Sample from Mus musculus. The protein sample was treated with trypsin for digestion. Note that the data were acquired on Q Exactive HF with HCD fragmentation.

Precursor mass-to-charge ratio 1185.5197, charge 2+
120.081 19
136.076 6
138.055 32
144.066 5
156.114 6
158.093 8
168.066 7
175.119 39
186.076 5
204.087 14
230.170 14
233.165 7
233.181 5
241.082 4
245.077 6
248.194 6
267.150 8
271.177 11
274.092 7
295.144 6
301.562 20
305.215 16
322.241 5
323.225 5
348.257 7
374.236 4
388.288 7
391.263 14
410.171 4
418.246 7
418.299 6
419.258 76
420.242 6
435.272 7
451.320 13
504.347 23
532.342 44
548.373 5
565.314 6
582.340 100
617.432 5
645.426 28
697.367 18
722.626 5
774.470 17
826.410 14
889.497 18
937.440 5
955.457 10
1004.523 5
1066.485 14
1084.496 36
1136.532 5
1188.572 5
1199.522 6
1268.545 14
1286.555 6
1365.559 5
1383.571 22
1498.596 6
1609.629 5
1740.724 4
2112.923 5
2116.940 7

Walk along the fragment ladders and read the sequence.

The precursor ion at m/z 1185.5197 carries charge 2+, so its neutral mass is 2369.025 Da.

From the C-terminus, the y series, with water plus one proton (19.018) as its origin:
y1 175.119: +156.101 = R
y3 435.272: +260.153 = a gap consistent with F + L/I
y4 582.340: +147.068 = F
y5 697.367: +115.027 = D
y6 826.410: +129.043 = E
y7 955.457: +129.047 = E
y8 1084.496: +129.039 = E
y9 1199.522: +115.026 = D
Gap between the last y ion and the whole peptide (MH+): 1170.51 = a gap of unknown composition

b fragments, read from the N-terminus, starting with one proton (1.007):
b1 419.258: +418.251 = N with the terminal +304.21
b2 532.342: +113.084 = L/I
b3 645.426: +113.084 = L/I
b4 774.470: +129.044 = E
b5 889.497: +115.027 = D
b6 1004.523: +115.026 = D
b ion 1286.555: +282.032 = a gap of unknown composition

Joining the ladders at b 1004.523 and y 1199.522: 166.99 = S(+79.97)

These singly charged ions give only part of the sequence: [+304.2071]-NLLEDDS[+79.9663]DEEEDF[260.153 Da]R. Any L could be I.

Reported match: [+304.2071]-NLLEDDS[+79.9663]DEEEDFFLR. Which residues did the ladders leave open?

- FL: calculated 260.152, observed 260.153
The peptide's calculated mass is 2369.027 Da.

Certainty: confident, 99%
Peak annotations: 175.119: y1 +R; 435.272: y3 +FL; 582.340: y4 +F; 697.367: y5 +D; 826.410: y6 +E; 955.457: y7 +E; 1084.496: y8 +E; 1199.522: y9 +D; 419.258: b1 +[+304.2071]-N; 532.342: b2 +L; 645.426: b3 +L; 774.470: b4 +E; 889.497: b5 +D; 1004.523: b6 +D; 1286.555: b8 +S[+79.9663]D; 158.093: y1-17; 271.177: y2-17; 418.246: y3-17; 565.314: y4-17; 937.440: y7-18; 1066.485: y8-18; 1383.571: y11-98; 1498.596: y12-98; 1740.724: y14-98; 1188.572: b8-98; 1268.545: b8-18; 391.263: a1; 504.347: a2; 617.432: a3; 1136.532: precursor-98^2; 245.077: internal ED; 267.150: internal FF-28; 295.144: internal FF; 410.171: internal DFF; 120.081: F immonium; 305.215: tag ion